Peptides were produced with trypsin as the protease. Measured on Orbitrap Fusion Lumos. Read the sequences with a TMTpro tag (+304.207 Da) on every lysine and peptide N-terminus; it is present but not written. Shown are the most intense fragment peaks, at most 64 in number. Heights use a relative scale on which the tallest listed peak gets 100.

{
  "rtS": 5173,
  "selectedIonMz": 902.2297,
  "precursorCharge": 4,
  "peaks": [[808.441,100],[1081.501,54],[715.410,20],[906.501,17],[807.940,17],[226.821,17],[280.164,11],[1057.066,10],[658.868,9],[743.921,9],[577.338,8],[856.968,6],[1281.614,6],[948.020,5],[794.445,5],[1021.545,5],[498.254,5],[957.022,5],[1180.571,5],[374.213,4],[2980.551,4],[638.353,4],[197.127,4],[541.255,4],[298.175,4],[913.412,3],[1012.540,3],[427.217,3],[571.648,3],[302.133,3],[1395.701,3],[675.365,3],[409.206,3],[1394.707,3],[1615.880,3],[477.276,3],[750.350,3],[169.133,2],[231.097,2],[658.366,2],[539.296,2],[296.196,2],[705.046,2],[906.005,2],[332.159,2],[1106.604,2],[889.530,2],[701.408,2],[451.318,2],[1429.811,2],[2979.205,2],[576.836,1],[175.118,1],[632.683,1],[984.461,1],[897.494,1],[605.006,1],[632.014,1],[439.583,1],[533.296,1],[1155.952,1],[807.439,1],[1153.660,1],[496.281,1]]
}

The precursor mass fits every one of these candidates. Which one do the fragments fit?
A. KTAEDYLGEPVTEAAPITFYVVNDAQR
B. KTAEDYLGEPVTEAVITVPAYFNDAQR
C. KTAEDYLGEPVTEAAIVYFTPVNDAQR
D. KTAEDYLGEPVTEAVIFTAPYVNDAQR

B. Per candidate, the matched b and y ions number 15 for A, 23 for B, 15 for C and 18 for D.

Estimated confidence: confident, 99%
Ion assignments:
169.133 → internal-PV-CO
175.118 → y1
197.127 → internal-PV
231.097 → internal-TE
280.164 → internal-PVT-H2O
298.175 → internal-PVT
302.133 → internal-TAE
332.159 → internal-PAY
374.213 → y3
427.217 → internal-EPVT
498.254 → internal-PVTEA
541.255 → y9++
577.338 → b5++
658.868 → b6++
715.410 → b7++
743.921 → b8++
750.350 → y6
808.441 → b9++
856.968 → b10++
897.494 → b11-H2O++
906.501 → b11++
913.412 → y7
948.020 → b12-H2O++
957.022 → b12++
1012.540 → b13-H2O++
1021.545 → b13++
1057.066 → b14++
1081.501 → y9
1106.604 → b15++
1153.660 → b5
1180.571 → y10
1281.614 → y11
1394.707 → y12
1395.701 → y12 isotope
1429.811 → b7
1615.880 → b9